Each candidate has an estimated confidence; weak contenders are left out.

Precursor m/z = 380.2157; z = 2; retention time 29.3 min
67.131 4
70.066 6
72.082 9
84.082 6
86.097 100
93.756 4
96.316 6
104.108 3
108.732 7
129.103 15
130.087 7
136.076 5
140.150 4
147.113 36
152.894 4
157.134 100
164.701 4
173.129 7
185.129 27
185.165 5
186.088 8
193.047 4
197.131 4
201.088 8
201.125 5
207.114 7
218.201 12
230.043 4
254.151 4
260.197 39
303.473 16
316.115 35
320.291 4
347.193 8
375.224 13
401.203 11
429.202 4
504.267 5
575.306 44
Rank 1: ALAEDIK
How sure: very high, 98%
Mods: none
Formula: C33H58N8O12
Calculated monoisotopic mass: 758.4174 Da
Precursor error: -0.8 ppm
Cleavages seen: 5 of 6
Neutral mass: 758.417 Da
Order not fixed by the main ion series: A1-L2
What each peak is: 84.08 [imm K-NH3] | 86.10 [imm L/I] | 129.10 [y1-H2O] | 130.09 [y1-NH3] | 147.11 [y1] | 157.13 [a2] | 185.13 [b2] | 201.09 [int AE] | 260.20 [y2] | 316.12 [int AED] | 375.22 [y3] | 429.20 [int LAED] | 504.27 [y4] | 575.31 [y5]

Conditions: The sample under study is from Drosophila melanogaster. Sample conditions: material: cultured cells; medium: Schneider's Drosophila medium; time: 48 h. Digestion protease: trypsin. Precursors were fragmented using HCD; instrument: Q Exactive HF.